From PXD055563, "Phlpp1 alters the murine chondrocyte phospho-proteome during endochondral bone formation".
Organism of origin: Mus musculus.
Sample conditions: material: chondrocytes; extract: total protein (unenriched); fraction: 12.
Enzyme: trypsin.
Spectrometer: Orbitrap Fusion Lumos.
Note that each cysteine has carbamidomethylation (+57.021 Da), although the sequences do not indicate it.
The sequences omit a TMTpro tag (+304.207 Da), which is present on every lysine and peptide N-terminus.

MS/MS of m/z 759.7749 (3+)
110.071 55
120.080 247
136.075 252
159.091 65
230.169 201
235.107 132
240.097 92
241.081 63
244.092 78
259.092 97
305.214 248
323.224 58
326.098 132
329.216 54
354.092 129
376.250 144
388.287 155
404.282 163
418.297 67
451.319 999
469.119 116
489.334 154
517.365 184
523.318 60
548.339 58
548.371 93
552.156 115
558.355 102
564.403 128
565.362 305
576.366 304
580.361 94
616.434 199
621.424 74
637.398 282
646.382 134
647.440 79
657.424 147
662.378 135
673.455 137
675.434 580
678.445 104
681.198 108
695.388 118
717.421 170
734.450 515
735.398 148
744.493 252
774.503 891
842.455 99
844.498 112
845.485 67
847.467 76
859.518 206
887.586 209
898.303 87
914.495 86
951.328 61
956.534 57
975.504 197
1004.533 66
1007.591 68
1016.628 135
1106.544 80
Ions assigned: 451.319 -> y1 +K; 637.398 -> y2 +W; 734.450 -> y3 +P; 376.250 -> b1 +A; 489.334 -> b2 +L; 576.366 -> b3 +S; 675.434 -> b4 +V; 774.503 -> b5 +V; 887.586 -> b6 +L; 1016.628 -> b7 +E; 717.421 -> y3-NH3; 844.498 -> y4-H2O; 845.485 -> y4-NH3; 558.355 -> b3-H2O; 657.424 -> b4-H2O; 548.371 -> a3; 647.440 -> a4; 244.092 -> internal QD; 159.091 -> imm(W); 305.214 -> cleaved tag
Likeliest peptide: ALSVVLEQDGVQPWK [99%]
Mods: only the fixed ones
Precursor error: +0.1 ppm
Bond coverage: 10 of 14
From protein: HBS1-like protein (Hbs1l, Q69ZS7)
Location: 111-125
Organism: Mus musculus